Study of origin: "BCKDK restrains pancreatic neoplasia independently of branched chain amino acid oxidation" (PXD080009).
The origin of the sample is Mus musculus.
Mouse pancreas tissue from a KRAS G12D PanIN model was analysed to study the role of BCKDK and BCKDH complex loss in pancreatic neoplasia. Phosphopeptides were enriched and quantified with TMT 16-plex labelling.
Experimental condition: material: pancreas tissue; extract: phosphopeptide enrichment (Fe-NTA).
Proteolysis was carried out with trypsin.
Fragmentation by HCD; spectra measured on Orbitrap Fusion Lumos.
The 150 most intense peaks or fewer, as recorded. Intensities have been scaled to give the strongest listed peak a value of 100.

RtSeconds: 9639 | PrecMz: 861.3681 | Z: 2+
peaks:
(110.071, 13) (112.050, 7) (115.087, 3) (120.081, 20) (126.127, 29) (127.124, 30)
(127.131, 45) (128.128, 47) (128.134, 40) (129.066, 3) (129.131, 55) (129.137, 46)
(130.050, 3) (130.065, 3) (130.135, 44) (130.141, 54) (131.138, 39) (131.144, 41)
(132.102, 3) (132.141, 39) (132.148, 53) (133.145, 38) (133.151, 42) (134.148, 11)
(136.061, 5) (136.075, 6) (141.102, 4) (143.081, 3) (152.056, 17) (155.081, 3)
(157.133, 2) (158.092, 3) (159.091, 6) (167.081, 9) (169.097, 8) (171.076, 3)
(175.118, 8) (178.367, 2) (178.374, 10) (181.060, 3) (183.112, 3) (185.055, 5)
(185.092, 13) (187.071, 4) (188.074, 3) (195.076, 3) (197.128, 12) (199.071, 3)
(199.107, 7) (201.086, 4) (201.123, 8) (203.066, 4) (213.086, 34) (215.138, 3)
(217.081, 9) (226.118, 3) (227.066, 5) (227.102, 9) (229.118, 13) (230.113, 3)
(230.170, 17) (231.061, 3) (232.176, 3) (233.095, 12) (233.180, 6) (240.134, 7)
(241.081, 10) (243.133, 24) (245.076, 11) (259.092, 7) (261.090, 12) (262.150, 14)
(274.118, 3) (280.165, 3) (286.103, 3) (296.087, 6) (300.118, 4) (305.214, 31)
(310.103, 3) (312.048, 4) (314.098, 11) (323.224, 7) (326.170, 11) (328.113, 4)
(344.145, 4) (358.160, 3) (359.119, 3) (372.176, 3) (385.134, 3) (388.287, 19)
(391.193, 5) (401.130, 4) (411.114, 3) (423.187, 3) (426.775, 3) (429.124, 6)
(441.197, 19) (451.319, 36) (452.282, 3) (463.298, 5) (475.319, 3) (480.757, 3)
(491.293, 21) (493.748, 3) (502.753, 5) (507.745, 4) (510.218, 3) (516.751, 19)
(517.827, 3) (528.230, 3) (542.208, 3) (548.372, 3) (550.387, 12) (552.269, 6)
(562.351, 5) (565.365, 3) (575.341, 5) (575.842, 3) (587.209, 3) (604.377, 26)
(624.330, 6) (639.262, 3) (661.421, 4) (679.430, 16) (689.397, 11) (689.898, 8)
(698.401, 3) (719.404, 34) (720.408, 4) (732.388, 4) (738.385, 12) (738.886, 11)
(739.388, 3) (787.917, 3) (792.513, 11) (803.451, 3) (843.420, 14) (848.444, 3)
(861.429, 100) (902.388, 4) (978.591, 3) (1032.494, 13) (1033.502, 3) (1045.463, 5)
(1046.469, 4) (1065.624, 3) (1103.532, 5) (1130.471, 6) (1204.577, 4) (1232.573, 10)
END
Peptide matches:
1) [TMTpro]-WLDES[Phospho]DAEMEL [99%]
Theoretical neutral mass: 1720.7228 Da; Precursor mass error: -0.7 ppm; Matched intensity: 49%; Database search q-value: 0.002; Protein: Very-long-chain (3R)-3-hydroxyacyl-CoA dehydratase 3 (Hacd3, Q8K2C9); Protein positions: 110-120; Observed mass: 1720.722 Da
Annotated peaks:
| m/z | ion |
|---|---|
| 491.293 | b1 |
| 604.377 | b2 |
| 719.404 | b3 |
| 848.444 | b4 |
| 1130.471 | b6 |
| 243.133 | y2-18 |
| 1032.494 | b6-98 |
| 1103.532 | b7-98 |
| 1232.573 | b8-98 |
| 463.298 | a1 |
| 159.091 | immonium W |
| 305.214 | whole tag |
| 126.127 | reporter |
| 127.124 | reporter |
| 127.131 | reporter |
| 128.128 | reporter |
| 128.134 | reporter |
| 129.131 | reporter |
| 129.137 | reporter |
| 130.135 | reporter |
| 130.141 | reporter |
| 131.138 | reporter |
| 131.144 | reporter |
| 132.141 | reporter |
| 132.148 | reporter |
| 133.145 | reporter |
| 133.151 | reporter |
| 134.148 | reporter |
| 720.408 | b3 13C |
| 1033.502 | b6-98 13C |